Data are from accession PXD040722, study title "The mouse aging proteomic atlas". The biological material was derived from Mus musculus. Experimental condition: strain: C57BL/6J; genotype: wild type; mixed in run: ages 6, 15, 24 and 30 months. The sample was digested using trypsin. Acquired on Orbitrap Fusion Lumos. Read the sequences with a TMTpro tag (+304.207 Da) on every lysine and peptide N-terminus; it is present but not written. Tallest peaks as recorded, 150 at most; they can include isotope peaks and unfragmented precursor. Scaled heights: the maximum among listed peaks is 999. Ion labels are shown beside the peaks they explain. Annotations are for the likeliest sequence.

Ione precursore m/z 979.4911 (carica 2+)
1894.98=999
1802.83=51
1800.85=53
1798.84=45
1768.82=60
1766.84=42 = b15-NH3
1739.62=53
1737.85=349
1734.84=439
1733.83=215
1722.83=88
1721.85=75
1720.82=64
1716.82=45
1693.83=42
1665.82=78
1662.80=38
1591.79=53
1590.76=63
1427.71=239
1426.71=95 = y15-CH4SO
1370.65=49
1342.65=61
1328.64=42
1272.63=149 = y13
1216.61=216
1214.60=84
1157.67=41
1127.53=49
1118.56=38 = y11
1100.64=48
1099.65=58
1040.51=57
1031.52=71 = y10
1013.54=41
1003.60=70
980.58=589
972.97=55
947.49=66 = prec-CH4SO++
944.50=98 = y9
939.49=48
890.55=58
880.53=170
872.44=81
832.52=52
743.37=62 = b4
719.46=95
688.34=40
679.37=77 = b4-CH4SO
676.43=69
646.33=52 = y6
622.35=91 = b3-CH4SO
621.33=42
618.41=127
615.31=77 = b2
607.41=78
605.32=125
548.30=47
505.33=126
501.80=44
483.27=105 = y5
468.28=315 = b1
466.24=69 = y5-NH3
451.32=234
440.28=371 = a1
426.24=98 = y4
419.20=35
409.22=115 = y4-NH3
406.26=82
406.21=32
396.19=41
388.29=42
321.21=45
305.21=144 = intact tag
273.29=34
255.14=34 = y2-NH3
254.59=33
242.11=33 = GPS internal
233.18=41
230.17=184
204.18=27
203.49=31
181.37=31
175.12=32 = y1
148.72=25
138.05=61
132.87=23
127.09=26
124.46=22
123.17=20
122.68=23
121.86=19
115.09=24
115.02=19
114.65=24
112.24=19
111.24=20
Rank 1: YM[Oxidation]AGPSSGQIYGPGPR
How sure: 99%
Molecular formula: C80[13C]7H133N21[15N]2O26S; Matched intensity: 24%; Cleavages seen: 11 of 15; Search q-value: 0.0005; Organism: Mus musculus; Neutral mass: 1956.968 Da; Cleavage: one end was not made by the enzyme; Order not fixed by the main ion series: G8-I10, P13-P15